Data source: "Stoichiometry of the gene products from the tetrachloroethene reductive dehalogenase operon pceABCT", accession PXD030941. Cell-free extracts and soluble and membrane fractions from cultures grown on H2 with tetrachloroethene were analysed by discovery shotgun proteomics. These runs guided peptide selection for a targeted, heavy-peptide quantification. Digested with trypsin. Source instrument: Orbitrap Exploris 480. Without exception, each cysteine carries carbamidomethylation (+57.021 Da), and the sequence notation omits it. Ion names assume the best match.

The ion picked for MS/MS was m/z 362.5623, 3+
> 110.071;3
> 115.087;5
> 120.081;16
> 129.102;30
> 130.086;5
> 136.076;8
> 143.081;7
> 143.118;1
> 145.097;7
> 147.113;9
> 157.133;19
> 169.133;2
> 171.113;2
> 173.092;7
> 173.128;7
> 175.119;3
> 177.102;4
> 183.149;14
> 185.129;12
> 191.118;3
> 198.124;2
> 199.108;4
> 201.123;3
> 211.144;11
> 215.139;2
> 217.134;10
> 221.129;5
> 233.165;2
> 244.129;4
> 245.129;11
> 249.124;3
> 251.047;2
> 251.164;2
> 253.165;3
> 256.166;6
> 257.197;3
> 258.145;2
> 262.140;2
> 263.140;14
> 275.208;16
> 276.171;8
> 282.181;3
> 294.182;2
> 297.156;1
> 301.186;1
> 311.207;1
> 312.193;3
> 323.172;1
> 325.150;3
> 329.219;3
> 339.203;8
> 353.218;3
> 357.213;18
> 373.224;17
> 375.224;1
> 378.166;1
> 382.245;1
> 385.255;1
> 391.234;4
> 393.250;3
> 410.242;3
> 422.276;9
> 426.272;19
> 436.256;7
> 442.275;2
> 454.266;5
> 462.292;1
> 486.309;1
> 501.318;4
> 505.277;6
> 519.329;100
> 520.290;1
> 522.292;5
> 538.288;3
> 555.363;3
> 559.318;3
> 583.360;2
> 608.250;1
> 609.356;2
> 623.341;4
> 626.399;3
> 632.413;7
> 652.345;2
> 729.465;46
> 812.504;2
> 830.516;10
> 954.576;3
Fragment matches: 147.113 is y1 +K, 275.208 is y2 +K, 422.276 is y3 +F, 519.329 is y4 +P, 632.413 is y5 +L, 729.465 is y6 +P, 830.516 is y7 +T, 185.129 is b2 +LA, 256.166 is b3 +A, 357.213 is b4 +T, 454.266 is b5 +P, 129.102 is y1-H2O, 130.086 is y1-NH3, 257.197 is y2-H2O, 501.318 is y4-H2O, 812.504 is y7-H2O, 442.275 is y8-H2O++, 954.576 is y9-H2O, 339.203 is b4-H2O, 436.256 is b5-H2O, 157.133 is a2, 329.219 is a4, 426.272 is a5, 115.087 is internal AA-CO, 143.081 is internal AA, 145.097 is internal AT-CO, 171.113 is internal TP-CO, 173.092 is internal AT, 183.149 is internal PL-CO, 199.108 is internal TP, 211.144 is internal PL, 217.134 is internal PF-CO, 244.129 is internal AAT, 245.129 is internal PF, 276.171 is internal FK, 294.182 is internal TPL-H2O, 312.193 is internal TPL, 373.224 is internal PFK, 486.309 is internal LPFK, 583.360 is internal PLPFK, 120.081 is F immonium
Peptide: LAATPLPFKK
Conf.: 0.99
Formula: C53H88N12O12
Calculated monoisotopic mass: 1084.6645 Da
Mass error: +0.6 ppm
Intensity explained: 78%
Bond coverage: 8 of 9
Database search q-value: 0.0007
Order not fixed by the main ion series: L1-A2